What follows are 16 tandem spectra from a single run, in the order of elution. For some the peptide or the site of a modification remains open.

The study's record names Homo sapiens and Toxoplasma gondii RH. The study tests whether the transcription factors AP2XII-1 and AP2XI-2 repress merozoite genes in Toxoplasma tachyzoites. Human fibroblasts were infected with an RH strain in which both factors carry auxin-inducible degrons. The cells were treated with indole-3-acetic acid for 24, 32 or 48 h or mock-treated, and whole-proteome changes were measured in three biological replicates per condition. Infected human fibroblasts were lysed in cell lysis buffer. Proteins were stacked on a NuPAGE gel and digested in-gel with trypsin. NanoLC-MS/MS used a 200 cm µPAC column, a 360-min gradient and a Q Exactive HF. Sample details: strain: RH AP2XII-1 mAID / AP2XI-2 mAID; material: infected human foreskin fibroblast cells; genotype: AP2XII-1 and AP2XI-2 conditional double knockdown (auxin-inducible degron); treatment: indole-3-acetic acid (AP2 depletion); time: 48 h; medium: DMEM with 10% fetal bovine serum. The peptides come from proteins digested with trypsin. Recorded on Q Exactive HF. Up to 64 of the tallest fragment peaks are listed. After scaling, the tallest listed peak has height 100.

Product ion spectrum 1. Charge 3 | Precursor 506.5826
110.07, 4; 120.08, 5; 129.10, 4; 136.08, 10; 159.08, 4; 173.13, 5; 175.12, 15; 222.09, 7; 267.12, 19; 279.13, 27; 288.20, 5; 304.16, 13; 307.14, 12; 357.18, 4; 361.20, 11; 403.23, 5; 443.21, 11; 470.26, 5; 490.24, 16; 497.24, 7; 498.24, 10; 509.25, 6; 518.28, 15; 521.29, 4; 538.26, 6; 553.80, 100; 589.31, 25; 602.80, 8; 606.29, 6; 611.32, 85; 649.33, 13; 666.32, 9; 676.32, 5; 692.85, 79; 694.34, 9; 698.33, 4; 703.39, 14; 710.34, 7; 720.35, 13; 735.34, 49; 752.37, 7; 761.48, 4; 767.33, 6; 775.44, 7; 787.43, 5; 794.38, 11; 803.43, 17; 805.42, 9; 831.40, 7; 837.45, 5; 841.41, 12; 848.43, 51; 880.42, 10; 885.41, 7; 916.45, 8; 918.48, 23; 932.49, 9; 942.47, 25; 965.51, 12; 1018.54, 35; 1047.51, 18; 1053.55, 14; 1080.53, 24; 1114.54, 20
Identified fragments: y1 +R at 175.12, y2 +E at 304.16, y5 +YRE at 752.37, y8++ +GLI at 518.28, y9++ +A at 553.80, y10++ +D at 611.32, y11++ +Y at 692.85, y5-NH3 at 735.34, y6-NH3 at 848.43, y8-NH3 at 1018.54, y10-NH3++ at 602.80, a2 at 267.12, internal-DAGL at 357.18, imm Y at 136.08
Likeliest peptide: MYDAGLIYREER at M+2
Confidence: high

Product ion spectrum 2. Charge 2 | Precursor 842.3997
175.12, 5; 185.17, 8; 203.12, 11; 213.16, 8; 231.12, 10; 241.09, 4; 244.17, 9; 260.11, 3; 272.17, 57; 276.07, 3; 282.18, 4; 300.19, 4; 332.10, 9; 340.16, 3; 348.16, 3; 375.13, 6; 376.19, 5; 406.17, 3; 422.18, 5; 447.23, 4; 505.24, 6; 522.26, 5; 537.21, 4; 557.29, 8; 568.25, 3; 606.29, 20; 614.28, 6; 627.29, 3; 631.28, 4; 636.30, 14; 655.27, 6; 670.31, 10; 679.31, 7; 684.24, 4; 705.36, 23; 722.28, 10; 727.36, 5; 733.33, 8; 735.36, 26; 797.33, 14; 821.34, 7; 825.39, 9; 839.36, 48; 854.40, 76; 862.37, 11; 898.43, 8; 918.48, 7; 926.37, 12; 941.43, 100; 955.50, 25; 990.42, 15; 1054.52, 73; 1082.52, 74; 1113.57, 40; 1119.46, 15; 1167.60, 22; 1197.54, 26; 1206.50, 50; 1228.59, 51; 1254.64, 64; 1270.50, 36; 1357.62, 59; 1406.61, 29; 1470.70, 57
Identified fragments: y1 +R at 175.12, y3 +C[Carbamidomethyl]S at 422.18, y4 +D at 537.21, y5 +M[Oxidation] at 684.24, y6 +L at 797.33, y7 +E at 926.37, y10 +SEQ at 1270.50, b2 +LV at 213.16, b3 +S at 300.19, y6-CH4SO at 733.33, y7-CH4SO at 862.37, y10-CH4SO at 1206.50, b3-H2O at 282.18, a2 at 185.17
Likeliest peptide: LVSLSEQELM[Oxidation]DC[Carbamidomethyl]SR at M+1
Confidence: fairly high

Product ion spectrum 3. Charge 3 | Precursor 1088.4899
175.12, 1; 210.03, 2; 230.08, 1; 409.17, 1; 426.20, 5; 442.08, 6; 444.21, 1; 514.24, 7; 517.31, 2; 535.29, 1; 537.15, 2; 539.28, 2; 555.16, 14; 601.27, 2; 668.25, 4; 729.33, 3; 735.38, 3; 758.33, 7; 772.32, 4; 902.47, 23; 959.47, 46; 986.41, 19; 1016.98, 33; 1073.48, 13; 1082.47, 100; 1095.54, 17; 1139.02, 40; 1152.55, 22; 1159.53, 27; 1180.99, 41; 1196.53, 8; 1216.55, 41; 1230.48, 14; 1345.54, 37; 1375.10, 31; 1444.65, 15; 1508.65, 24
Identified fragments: y1 +R at 175.12, y4 +QTL at 517.31, y7 +QQE at 902.47, y15++ at 959.47, y16++ +D at 1016.98, y18++ +ED at 1139.02, y19++ +D at 1196.53, y22++ +EEV at 1375.10, b4 at 514.24, b6 +EE at 772.32, b8 +VD at 986.41, b10 +ED at 1230.48, b19++ at 1180.99, prec-NH3+++ at 1082.47
Likeliest peptide: NRQDEEVDEDDMLRLEEEDQQEQTLR at M+1
Confidence: fairly high

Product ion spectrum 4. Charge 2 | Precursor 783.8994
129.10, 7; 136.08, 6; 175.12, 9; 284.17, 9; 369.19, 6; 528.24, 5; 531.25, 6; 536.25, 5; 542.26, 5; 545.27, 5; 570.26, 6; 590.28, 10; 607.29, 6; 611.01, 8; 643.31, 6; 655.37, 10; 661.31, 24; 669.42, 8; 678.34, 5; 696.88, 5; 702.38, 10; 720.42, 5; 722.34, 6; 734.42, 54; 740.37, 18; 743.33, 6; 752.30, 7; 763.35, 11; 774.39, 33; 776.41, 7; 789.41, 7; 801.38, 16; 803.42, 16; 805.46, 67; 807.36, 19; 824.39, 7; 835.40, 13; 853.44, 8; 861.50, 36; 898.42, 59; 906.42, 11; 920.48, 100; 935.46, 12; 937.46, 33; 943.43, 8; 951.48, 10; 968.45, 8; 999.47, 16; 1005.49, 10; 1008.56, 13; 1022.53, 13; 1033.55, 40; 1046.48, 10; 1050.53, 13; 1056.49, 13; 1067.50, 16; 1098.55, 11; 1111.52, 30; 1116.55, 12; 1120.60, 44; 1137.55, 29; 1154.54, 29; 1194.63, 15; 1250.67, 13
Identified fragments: y1 +R at 175.12, y6 at 734.42, y7 +A at 805.46, y8 +D at 920.48, y10 +SI at 1120.60, prec-NH3++ at 774.39, imm Y at 136.08
Likeliest peptide: LSDESIDAPVSYLR at M+2
Confidence: fairly high

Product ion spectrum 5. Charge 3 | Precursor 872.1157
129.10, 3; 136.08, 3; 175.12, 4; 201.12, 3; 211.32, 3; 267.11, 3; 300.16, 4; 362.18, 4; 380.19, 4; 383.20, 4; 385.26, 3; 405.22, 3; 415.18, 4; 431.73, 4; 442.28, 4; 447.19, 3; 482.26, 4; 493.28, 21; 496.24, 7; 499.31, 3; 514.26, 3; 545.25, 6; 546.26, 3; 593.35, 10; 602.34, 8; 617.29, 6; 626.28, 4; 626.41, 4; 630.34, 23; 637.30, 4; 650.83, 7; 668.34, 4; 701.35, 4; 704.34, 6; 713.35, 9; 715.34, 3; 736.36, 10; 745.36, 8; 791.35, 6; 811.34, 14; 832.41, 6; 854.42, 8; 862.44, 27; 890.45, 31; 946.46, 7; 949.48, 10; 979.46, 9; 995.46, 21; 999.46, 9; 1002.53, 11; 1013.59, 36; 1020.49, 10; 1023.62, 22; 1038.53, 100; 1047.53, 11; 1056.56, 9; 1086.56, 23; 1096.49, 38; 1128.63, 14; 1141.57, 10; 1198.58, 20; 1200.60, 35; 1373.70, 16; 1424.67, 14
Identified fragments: y9 at 1038.53, y15++ at 862.44, b2 +HE at 267.11, b3 +L at 380.19, b4 +L at 493.28, b5 +H at 630.34, b7 +PY at 890.45, b9 +PV at 1086.56, y1-H2O at 129.10, y3-NH3 at 405.22, b3-H2O at 362.18, b11-H2O++ at 650.83, a5 at 602.34, internal-PGEYVA at 617.29, imm Y at 136.08
Likeliest peptide: HELLHPYPVMTEKPGEYVAQFK at M+1
Confidence: fairly high

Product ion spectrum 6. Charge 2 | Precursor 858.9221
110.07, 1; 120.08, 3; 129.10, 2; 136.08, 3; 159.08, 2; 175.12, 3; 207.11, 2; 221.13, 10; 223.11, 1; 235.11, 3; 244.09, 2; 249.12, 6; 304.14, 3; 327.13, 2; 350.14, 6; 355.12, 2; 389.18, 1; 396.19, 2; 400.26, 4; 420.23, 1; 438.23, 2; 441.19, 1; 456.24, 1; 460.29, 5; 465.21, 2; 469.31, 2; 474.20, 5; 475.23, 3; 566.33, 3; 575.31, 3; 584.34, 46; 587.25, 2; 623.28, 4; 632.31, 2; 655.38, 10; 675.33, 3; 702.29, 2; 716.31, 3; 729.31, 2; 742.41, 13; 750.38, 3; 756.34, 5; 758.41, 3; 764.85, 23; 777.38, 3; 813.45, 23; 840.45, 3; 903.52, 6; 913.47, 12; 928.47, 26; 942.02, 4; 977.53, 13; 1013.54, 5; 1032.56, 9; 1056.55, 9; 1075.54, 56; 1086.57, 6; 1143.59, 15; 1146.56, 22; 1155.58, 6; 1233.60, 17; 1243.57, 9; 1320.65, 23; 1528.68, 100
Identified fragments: y4 at 400.26, y6 +PS at 584.34, y7 +A at 655.38, y8 +S at 742.41, y9 +A at 813.45, y10 +D at 928.47, y11 +F at 1075.54, y13 +SA at 1233.60, y14 +S at 1320.65, b2 +TF at 249.12, b3 +F at 396.19, y1-H2O at 129.10, y6-H2O at 566.33, b4-H2O at 465.21, b6-H2O at 623.28, a2 at 221.13, internal-FS-CO at 207.11, internal-FS at 235.11, internal-PSGPV at 438.23, imm F at 120.08
Likeliest peptide: TFFSSAFDASAPSGPVK at M+1
Confidence: high

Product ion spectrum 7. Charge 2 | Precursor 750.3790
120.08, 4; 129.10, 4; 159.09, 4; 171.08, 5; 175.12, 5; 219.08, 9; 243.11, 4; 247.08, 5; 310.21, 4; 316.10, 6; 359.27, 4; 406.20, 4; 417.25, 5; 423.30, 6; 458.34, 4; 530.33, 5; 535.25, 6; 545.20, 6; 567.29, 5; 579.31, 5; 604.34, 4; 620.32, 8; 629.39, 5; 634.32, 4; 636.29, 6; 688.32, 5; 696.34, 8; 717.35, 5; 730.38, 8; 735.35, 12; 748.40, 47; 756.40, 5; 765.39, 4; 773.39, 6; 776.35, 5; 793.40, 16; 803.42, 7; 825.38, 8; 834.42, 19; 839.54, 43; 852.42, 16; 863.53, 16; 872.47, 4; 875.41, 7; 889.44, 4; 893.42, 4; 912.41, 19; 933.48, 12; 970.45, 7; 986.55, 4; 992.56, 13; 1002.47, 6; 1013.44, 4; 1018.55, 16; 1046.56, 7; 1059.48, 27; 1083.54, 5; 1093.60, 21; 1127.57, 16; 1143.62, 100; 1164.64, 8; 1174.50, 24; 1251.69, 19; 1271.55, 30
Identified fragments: y3 +VLK at 359.27, y4 +V at 458.34, y7 +YEL at 863.53, y8 +E at 992.56, y11 +SAT at 1251.69, b2 +DM at 247.08, y1-H2O at 129.10, b3-H2O at 316.10, a2 at 219.08
Likeliest peptide: DMSATEYELVVLK at M+2
Confidence: fairly high

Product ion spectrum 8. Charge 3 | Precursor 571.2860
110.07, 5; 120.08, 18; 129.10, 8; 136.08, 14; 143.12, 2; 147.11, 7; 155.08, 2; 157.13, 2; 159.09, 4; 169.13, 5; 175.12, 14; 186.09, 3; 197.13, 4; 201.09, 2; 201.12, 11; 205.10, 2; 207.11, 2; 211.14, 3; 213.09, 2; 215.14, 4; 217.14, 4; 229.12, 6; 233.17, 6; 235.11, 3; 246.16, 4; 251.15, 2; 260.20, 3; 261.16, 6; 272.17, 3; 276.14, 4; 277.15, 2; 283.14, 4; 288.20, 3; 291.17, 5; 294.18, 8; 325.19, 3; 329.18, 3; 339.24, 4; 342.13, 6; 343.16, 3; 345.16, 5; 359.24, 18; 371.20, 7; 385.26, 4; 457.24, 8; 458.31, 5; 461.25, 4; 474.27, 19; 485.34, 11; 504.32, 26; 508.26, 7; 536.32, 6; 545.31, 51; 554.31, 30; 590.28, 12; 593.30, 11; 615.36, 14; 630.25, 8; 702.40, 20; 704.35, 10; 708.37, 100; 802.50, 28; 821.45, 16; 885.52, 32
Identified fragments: y1 +R at 175.12, y2 +A at 246.16, y3 +I at 359.24, y4 +D at 474.27, y5 +A at 545.31, y6 +Y at 708.37, y7 +L at 821.45, b2 +LF at 261.16, b5 +EAE at 590.28, y4-NH3 at 457.24, a2 at 233.17, internal-AN at 186.09, internal-EA at 201.09, internal-DL-CO at 201.12, internal-YA-CO at 207.11, internal-DL at 229.12, internal-YA at 235.11, internal-NDL at 343.16, imm F at 120.08, imm Y at 136.08
Likeliest peptide: LFEAEANDLYADIAR at M+1
Confidence: high

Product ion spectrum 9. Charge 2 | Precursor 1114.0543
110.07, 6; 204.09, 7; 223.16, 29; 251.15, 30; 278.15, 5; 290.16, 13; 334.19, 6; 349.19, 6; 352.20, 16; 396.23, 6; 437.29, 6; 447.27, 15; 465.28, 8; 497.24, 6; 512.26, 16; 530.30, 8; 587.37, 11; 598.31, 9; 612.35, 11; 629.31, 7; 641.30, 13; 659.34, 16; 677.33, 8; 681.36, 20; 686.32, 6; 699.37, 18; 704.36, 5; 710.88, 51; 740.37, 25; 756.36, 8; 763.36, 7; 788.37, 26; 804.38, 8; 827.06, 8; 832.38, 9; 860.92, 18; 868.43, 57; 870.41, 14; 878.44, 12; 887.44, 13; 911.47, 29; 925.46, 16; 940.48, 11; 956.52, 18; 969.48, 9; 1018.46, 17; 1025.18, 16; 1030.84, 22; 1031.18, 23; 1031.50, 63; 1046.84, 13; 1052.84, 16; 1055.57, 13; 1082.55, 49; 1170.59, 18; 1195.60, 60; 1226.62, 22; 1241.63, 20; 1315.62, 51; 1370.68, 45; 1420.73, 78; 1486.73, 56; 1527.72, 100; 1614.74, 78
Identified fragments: y2 +MK at 278.15, y3 +A at 349.19, y4 +Y at 512.26, y5 +E at 641.30, y6 +V at 740.37, y7 +Q at 868.43, y8 +Y at 1031.50, y11 +GNL at 1315.62, y13 +PD at 1527.72, y14 +S at 1614.74, b2 +HI at 251.15, b3 +T at 352.20, b4 +I at 465.28, b5 +F at 612.35, b6 +S at 699.37, b8 +PD at 911.47, b11 +GNL at 1195.60, b11++ at 598.31, b13 +YQ at 1486.73, b3-H2O at 334.19, b4-H2O at 447.27, b6-H2O at 681.36, a2 at 223.16, a4 at 437.29, internal-PDGNL at 497.24, imm H at 110.07
Likeliest peptide: HITIFSPDGNLYQVEYAMK at M+1
Confidence: high

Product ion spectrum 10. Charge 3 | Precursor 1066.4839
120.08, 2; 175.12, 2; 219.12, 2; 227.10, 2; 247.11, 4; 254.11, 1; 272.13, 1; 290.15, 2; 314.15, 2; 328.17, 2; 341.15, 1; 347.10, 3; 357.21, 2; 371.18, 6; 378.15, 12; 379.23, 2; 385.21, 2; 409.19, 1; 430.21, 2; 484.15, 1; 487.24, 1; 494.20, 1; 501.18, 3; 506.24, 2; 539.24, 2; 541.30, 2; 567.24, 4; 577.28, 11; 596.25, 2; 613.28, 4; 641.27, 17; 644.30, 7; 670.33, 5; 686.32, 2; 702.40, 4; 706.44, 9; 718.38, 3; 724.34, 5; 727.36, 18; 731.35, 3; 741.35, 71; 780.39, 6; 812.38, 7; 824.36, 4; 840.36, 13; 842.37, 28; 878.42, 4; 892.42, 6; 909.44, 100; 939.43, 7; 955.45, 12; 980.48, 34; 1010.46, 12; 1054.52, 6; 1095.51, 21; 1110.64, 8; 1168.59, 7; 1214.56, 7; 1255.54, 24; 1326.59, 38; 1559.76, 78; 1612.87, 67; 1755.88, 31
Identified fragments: y1 +R at 175.12, y2 +D at 290.15, y5 +PQE at 644.30, y6 +P at 741.35, y6++ at 371.18, y7 +A at 812.38, y8 +P at 909.44, y9 +A at 980.48, y10 +D at 1095.51, y11 +C[Carbamidomethyl] at 1255.54, y12 +A at 1326.59, b5 at 494.20, b6 +F at 641.27, y6-NH3 at 724.34, y8-NH3 at 892.42, b5-CH4SO at 430.21, b6-CH4SO at 577.28, a6 at 613.28, internal-PE at 227.10, internal-PEN at 341.15, internal-AC[Carbamidomethyl]D at 347.10, internal-PENC[Carbamidomethyl] at 501.18, internal-PPQED at 567.24, imm F at 120.08
Likeliest peptide: GFAM[Oxidation]AFPENC[Carbamidomethyl]PELVAFAAC[Carbamidomethyl]DAPAPPQEDR at M+3
Confidence: fairly high

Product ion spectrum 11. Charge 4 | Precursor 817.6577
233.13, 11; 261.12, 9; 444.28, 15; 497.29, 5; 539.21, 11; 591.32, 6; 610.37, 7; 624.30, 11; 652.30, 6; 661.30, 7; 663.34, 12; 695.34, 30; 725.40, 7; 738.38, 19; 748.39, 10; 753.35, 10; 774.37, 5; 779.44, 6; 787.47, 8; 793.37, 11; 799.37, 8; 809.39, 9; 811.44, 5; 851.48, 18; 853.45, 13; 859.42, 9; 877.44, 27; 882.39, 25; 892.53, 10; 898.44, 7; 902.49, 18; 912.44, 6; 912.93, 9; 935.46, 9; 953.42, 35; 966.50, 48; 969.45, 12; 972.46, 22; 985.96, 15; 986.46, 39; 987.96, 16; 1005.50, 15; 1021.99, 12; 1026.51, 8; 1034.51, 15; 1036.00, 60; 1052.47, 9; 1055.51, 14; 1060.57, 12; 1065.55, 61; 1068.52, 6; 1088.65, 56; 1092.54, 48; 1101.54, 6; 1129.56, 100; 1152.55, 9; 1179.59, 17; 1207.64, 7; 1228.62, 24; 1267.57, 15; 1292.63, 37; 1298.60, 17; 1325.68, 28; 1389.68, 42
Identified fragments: y6 at 624.30, y7 +E at 753.35, y8 +E at 882.39, y9 +A at 953.42, y11 +II at 1179.59, b6-NH3 at 661.30, b7-NH3 at 774.37, b16-H2O++ at 912.44, b16-NH3++ at 912.93, b17-H2O++ at 985.96, b17-NH3++ at 986.46, b18-NH3++ at 1036.00, b19-NH3++ at 1092.54
Likeliest peptide: QPSHEVLEC[Carbamidomethyl]ALQTHPNFVIIAEEYGAADK at M+1
Confidence: low
Other candidates: QPSHEVLEC[Carbamidomethyl]ALQTHPN[Deamidated]FVIIAEEYGAADK, very low
The extra dalton could be deamidation or an isotope peak.

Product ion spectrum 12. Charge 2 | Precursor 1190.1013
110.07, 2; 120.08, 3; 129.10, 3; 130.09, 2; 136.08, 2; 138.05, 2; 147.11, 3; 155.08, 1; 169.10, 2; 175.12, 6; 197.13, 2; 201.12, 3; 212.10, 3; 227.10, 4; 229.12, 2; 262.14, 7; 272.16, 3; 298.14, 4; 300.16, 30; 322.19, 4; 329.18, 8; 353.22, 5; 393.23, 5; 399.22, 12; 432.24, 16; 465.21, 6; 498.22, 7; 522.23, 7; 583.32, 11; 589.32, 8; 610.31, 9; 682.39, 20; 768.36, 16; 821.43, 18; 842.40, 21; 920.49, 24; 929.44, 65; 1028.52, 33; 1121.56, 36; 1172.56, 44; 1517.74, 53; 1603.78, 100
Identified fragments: y1 +K at 147.11, y2 +D at 262.14, y4 +AV at 432.24, y6 +HI at 682.39, y7 +C[Carbamidomethyl] at 842.40, y8 +S at 929.44, y9 +V at 1028.52, y15 at 1603.78, b3 +ADL at 300.16, b4 +V at 399.22, y1-H2O at 129.10, y1-NH3 at 130.09, b6-H2O at 610.31, a3 at 272.16, internal-DL-CO at 201.12, internal-DL at 229.12, internal-HIA at 322.19, internal-VQT at 329.18, imm H at 110.07, imm F at 120.08
Likeliest peptide: ADLVQTFSGFGNIVSC[Carbamidomethyl]HIAVDK at M+1
Confidence: fairly high

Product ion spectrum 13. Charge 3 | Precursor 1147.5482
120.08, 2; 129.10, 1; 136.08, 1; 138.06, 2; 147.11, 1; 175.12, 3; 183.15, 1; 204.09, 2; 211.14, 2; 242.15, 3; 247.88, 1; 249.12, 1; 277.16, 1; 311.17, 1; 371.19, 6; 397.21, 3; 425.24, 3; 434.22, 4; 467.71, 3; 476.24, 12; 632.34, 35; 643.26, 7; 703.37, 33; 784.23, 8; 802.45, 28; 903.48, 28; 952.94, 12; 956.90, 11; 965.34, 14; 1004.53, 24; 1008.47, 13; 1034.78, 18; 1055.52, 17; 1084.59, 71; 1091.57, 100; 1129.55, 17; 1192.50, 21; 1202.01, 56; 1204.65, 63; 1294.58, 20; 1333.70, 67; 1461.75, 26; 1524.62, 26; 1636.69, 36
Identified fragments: y1 +R at 175.12, y4 +TAE at 476.24, y6 +GV at 632.34, y7 +A at 703.37, y8 +V at 802.45, y9 +T at 903.48, y10 +T at 1004.53, y11 +S at 1091.57, y12 +L at 1204.65, y13 +E at 1333.70, y14 +Q at 1461.75, internal-LQ at 242.15, internal-LQE at 371.19
Likeliest peptide: ELNSDMDRDNETMALQLQELSTTVAGVTAER at M+3
Confidence: medium
Other candidates: ELNSDMDRDN[Deamidated]ETMALQLQELSTTVAGVTAER at M+2, very low; ELN[Deamidated]SDMDRDNETMALQLQELSTTVAGVTAER at M+2, very low
The extra dalton could be deamidation or an isotope peak.

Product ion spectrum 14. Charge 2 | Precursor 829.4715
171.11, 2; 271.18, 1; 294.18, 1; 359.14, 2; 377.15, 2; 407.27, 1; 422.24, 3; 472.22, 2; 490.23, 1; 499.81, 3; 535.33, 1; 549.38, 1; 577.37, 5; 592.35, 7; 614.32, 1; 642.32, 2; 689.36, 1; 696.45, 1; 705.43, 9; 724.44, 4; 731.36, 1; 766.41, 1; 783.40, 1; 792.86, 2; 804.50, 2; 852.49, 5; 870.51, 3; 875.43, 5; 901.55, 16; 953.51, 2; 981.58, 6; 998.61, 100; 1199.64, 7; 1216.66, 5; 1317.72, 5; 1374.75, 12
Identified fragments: y3 +FQK at 422.24, y4 +L at 535.33, y5 +G at 592.35, y6 +L at 705.43, y7 +V at 804.50, y8 +P at 901.55, y9 +P at 998.61, y9++ at 499.81, y10 +W[Dioxidation] at 1216.66, y11 +T at 1317.72, y12 +G at 1374.75, b2 +VA at 171.11, b9 at 953.51, y9-NH3 at 981.58, b6-H2O at 642.32, internal-PPV at 294.18, internal-GTW[Dioxidation]-H2O at 359.14, internal-GTW[Dioxidation] at 377.15, internal-PPVL at 407.27, internal-LGTW[Dioxidation] at 490.23, internal-PPVLGL at 577.37
Likeliest peptide: VALGTW[Dioxidation]PPVLGLFQK
Confidence: fairly high

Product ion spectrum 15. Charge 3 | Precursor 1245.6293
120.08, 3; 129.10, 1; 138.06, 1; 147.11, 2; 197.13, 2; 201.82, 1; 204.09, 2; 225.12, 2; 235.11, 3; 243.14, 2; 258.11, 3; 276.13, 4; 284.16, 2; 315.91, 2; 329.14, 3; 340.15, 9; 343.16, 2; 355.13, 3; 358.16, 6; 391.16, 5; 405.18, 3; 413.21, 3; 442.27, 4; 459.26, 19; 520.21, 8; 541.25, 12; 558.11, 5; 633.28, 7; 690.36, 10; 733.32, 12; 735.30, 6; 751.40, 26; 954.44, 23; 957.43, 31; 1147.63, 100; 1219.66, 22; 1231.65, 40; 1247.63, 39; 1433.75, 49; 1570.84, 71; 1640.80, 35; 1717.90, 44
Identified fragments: y1 +K at 147.11, y6 at 751.40, y10 at 1147.63, y13 +NTA at 1433.75, y14 +H at 1570.84, y15 +F at 1717.90, b2 +EI at 243.14, b3 +D at 358.16, b5 +FQ at 633.28, y1-H2O at 129.10, y4-NH3 at 442.27, b2-H2O at 225.12, b3-H2O at 340.15, b8-H2O at 957.43, internal-QE at 258.11, internal-FQ at 276.13, internal-PSV at 284.16, internal-EQA at 329.14, internal-ENV at 343.16, internal-DFQ at 391.16, internal-FQE at 405.18, internal-DFQE at 520.21, imm F at 120.08
Likeliest peptide: EIDFQENVQAVGITC[Carbamidomethyl]AQLFHNTAPSVLYEQALK at M+1
Confidence: fairly high

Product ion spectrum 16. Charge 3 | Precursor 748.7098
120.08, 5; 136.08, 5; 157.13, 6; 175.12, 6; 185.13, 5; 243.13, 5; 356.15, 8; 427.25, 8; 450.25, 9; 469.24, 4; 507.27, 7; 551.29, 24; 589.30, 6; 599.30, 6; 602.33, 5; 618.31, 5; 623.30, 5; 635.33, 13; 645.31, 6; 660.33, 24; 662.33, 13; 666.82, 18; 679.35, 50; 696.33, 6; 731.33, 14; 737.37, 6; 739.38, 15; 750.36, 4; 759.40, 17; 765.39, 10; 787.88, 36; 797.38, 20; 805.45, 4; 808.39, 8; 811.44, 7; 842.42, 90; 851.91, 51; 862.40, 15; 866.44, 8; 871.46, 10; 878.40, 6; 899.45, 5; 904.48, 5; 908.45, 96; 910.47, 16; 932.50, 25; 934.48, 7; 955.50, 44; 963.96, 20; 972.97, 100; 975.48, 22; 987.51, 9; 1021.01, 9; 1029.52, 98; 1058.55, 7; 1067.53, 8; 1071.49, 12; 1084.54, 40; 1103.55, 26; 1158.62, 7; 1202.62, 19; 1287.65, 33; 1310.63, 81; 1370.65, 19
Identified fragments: y1 +R at 175.12, y5 at 589.30, y6 +A at 660.33, y7 +V at 759.40, y9 +DL at 987.51, y10 +A at 1058.55, b9 at 1071.49, b12 +IAD at 1370.65, y14-NH3++ at 739.38, b17-H2O++ at 910.47
Likeliest peptide: KATWTC[Carbamidomethyl]PPEIADLVAAIDDR at M+2
Confidence: medium